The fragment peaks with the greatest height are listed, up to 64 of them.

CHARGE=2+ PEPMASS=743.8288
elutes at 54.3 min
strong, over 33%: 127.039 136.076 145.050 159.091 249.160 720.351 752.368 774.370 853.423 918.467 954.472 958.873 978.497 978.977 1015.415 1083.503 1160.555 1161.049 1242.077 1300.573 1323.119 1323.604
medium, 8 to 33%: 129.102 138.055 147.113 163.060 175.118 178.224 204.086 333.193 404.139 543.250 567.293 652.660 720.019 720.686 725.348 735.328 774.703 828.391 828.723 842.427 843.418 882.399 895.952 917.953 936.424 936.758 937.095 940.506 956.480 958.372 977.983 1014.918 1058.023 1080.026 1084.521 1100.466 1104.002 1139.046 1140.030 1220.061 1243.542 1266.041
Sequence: WGC[+57.0215]ETTGQAYWK (confident)
Modifications: carbamidomethylation on C3
Elemental formula: C67H91N17O20S
Calculated mass: 1485.6347 Da
Precursor error: +5.6 ppm
Intensity explained: 23%
Bonds covered: 9 of 11
Order not fixed by the main ion series: G7-Q8, A9-Y10
Peak identities: y1-H2O 129.102, immonium Y 136.076, y1 147.113, immonium W 159.091, y2 333.193, b3 404.139, y4 567.293, y6 752.368, y7 853.423, y8 954.472, y9 1083.503, y10 1243.542, y11 1300.573

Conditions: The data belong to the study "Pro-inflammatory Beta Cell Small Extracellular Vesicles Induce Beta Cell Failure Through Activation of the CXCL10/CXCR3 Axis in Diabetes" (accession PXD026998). The biological material was derived from Mus musculus. Digest: trypsin. Mass spectrometer Orbitrap Fusion Lumos, fragmentation HCD.